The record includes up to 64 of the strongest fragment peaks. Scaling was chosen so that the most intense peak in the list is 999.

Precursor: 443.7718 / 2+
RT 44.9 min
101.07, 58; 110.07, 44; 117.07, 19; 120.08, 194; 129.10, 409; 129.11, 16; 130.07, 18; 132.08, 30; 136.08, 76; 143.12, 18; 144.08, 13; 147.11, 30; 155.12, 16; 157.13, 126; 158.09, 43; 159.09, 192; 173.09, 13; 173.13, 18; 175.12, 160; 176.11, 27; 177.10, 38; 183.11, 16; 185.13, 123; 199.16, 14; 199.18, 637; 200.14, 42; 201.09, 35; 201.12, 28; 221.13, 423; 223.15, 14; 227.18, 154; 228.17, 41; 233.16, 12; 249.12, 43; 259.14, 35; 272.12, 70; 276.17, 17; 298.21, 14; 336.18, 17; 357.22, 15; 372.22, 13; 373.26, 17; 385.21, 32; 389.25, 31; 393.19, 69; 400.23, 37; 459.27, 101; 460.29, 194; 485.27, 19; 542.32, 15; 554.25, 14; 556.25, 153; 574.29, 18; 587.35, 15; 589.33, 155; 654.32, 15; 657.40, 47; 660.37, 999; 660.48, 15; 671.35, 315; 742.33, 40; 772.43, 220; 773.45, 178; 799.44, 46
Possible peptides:
- IIAEALTR | high, 99%
Chemical formula: C39H71N11O12 | Calculated mass: 885.5284 Da | Backbone bonds with an ion: 7 of 7 | Protein match: BOS complex subunit NCLN (NCLN, Q969V3) | Position in protein: 417-424 | Measured neutral mass: 885.529 Da | Order not shown by the fragments: none
Matched peaks:
y6 660.37
a2 199.18
y4 460.29
y7 773.45
y1 175.12
y5 589.33
b2 227.18
int IA-CO 157.13
int IA 185.13
int AEA 272.12
y1-NH3 158.09
y2-NH3 259.14
int AE 201.09
int IAEA 385.21
y3 389.25
y2 276.17
immonium R 129.11
b3 298.21
y3-NH3 372.22
int AE-CO 173.09

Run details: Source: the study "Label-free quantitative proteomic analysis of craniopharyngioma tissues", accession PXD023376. Origin (species): Homo sapiens. Sample conditions: material: tumor tissue; clinical group: papillary craniopharyngioma. The protein sample was treated with trypsin for digestion. MS2 spectra: HCD, acquired on Q Exactive Plus.